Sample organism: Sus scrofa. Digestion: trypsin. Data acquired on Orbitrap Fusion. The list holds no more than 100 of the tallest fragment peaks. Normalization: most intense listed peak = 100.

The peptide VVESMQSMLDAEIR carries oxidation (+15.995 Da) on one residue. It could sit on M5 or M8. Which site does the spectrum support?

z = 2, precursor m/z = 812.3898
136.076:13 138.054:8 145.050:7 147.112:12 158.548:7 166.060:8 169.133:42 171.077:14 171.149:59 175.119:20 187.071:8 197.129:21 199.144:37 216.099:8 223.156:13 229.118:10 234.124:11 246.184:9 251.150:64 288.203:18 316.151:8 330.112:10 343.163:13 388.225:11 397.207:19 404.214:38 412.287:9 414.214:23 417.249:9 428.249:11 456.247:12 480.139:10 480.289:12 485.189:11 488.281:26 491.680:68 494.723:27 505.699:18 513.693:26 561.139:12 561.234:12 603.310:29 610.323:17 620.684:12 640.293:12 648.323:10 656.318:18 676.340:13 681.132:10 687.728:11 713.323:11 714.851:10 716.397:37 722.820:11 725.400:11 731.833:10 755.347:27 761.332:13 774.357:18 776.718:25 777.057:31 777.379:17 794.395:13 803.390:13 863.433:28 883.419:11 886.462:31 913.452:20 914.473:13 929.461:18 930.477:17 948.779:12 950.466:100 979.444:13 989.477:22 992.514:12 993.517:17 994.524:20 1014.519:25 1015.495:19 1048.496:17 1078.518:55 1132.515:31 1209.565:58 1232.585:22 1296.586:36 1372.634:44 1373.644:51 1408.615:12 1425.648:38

The site that agrees with y7 at 863.433, y8 at 950.466 and y9 at 1078.518 is M8 and not M5. Site = M8; peptide = VVESMQSM[Oxidation]LDAEIR.

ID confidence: near certain
Labelled peaks: 171.15 -> a2, 175.12 -> y1, 199.14 -> b2, 288.20 -> y2, 316.15 -> int. VES, 397.21 -> b4-H2O, 417.25 -> y3, 488.28 -> y4, 603.31 -> y5, 640.29 -> y11-NH3²⁺, 656.32 -> b6-H2O, 713.32 -> y12²⁺, 716.40 -> y6, 803.39 -> p-H2O²⁺, 863.43 -> y7, 886.46 -> y8-CH4SO, 950.47 -> y8, 1014.52 -> y9-CH4SO, 1078.52 -> y9, 1209.57 -> y10, 1296.59 -> y11, 1408.62 -> y12-NH3, 1425.65 -> y12